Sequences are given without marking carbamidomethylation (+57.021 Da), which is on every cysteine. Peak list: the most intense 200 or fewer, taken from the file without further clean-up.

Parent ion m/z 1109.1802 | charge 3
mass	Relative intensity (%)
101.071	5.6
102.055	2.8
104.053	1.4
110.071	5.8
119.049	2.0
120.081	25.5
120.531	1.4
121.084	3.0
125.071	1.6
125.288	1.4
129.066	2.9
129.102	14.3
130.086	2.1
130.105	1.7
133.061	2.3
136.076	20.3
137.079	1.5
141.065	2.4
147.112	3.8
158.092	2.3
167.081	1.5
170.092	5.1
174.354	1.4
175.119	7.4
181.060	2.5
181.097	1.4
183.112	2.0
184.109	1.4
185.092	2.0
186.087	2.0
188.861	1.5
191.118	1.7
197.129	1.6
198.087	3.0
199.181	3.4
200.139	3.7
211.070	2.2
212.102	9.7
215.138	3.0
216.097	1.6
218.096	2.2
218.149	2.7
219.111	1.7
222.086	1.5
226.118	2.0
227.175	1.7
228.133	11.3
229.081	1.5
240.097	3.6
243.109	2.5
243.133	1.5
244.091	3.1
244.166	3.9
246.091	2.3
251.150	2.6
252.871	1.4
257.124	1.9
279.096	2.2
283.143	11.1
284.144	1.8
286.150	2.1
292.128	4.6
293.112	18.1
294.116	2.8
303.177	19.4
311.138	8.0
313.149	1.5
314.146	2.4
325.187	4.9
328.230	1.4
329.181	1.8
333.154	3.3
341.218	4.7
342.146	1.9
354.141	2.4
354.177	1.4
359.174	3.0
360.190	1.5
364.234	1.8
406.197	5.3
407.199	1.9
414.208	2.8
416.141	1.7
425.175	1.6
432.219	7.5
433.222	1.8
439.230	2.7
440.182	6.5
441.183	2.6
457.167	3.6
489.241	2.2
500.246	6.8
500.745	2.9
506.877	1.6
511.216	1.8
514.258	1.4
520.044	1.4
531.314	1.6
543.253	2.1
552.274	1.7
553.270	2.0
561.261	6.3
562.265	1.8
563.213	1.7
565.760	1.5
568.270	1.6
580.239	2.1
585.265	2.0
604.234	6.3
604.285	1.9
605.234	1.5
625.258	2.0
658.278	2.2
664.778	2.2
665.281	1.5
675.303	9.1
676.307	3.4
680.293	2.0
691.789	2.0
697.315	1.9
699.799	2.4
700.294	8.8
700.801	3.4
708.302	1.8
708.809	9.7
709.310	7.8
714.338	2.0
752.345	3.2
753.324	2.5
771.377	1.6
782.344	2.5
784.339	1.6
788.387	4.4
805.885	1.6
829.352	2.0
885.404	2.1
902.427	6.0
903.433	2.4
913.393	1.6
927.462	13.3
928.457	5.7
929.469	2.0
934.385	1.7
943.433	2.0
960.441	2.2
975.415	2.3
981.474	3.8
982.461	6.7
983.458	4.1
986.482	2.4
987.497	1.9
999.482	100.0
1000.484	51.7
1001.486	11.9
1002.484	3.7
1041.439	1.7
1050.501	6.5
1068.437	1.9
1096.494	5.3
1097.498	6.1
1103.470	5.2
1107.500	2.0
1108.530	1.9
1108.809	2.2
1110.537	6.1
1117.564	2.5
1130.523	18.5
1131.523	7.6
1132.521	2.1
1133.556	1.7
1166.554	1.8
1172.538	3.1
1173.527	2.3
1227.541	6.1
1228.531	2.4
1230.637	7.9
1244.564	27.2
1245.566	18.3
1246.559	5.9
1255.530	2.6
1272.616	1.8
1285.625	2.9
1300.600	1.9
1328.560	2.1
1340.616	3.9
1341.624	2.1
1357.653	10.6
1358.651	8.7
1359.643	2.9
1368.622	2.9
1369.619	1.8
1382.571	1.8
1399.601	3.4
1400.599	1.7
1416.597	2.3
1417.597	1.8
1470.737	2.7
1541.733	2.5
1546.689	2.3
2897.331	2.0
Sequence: [Acetyl]-ADNNFNKEQQNAFYEILNMPNLNEEQR
Certainty: fairly confident, 85%
Runners-up: none of these (doubtful, 15%)
Elemental formula: C142H213N41O50S
Calculated monoisotopic mass: 3324.5106 Da
Precursor mass error: +2.5 ppm
Intensity explained: 71%
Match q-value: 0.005
Species: Staphylococcus aureus
Measured neutral mass: 3324.519 Da
Peak assignments: Q immonium 101.071; E immonium 102.055; M immonium 104.053; F immonium 120.081; F immonium isotope 121.084; Y immonium 136.076; Y immonium isotope 137.079; y1-NH3 158.092; y1 175.119; internal PN-CO 184.109; internal NA 186.087; internal AF-CO 191.118; internal IL-CO 199.181; internal LN-CO 200.139; b2-H2O 211.070; internal PN 212.102; internal EI-CO 215.138; internal NE-CO 216.097; internal NM-CO 218.096; internal AF 219.111; internal IL 227.175; internal LN 228.133; b2 229.081; internal QN 243.109; internal EI 243.133; internal NE 244.091; internal NM 246.091; internal QQ 257.124; internal FY-CO 283.143; internal FY-CO isotope 284.144; y2-NH3 286.150; internal YE 293.112; internal YE isotope 294.116; y2 303.177; internal FY 311.138; internal QNA 314.146; internal PNL 325.187; internal NAF 333.154; internal ILN 341.218; internal LNM 359.174; internal YEI 406.197; internal YEI isotope 407.199; y3-H2O 414.208; y3 432.219; y3 isotope 433.222; internal PNLN 439.230; internal FYE 440.182; internal FYE isotope 441.183; b4 457.167; y8 2+ 500.246; y8 2+ isotope 500.745; internal AFYE 511.216; internal KEQQ 514.258; y4-H2O 543.253; y4 561.261; y4 isotope 562.265; y9 2+ 565.760; internal PNLNE 568.270; b5 604.234; b5 isotope 605.234; y5-NH3 658.278; b11-NH3 2+ 664.778; b11-NH3 2+ isotope 665.281; y5 675.303; y5 isotope 676.307; internal PNLNEE 697.315; b12-H2O 2+ 699.799; b12-NH3 2+ 700.294; b12-NH3 2+ isotope 700.801; b12 2+ 708.809; b12 2+ isotope 709.310; b13 2+ 782.344; y6 788.387; b7-NH3 829.352; y7-NH3 885.404; y7 902.427; y7 isotope 903.433; b8 975.415; y8-H2O 981.474; y8-NH3 982.461; y8-NH3 isotope 983.458; y8 999.482; y8 isotope 1000.484; y8 2nd isotope 1001.486; y8 3rd isotope 1002.484; b9 1103.470; y9 1130.523; y9 isotope 1131.523; y9 2nd isotope 1132.521; y10-NH3 1227.541; y10 1244.564; y10 isotope 1245.566; y10 2nd isotope 1246.559; y11-NH3 1340.616; y11-NH3 isotope 1341.624; y11 1357.653; y11 isotope 1358.651; y11 2nd isotope 1359.643; y12 1470.737

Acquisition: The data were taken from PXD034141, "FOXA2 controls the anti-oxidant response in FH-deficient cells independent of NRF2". Species of origin: Mus musculus. Recorded for this sample: strain: Fh1-/- clone 1 cell line; material: cells; genotype: Fh1 knockout; time: 48 hours culture; extract: RIME immunoprecipitation, on-bead tryptic digest. Proteins were cut into peptides with trypsin. Acquired on Q Exactive HF with HCD.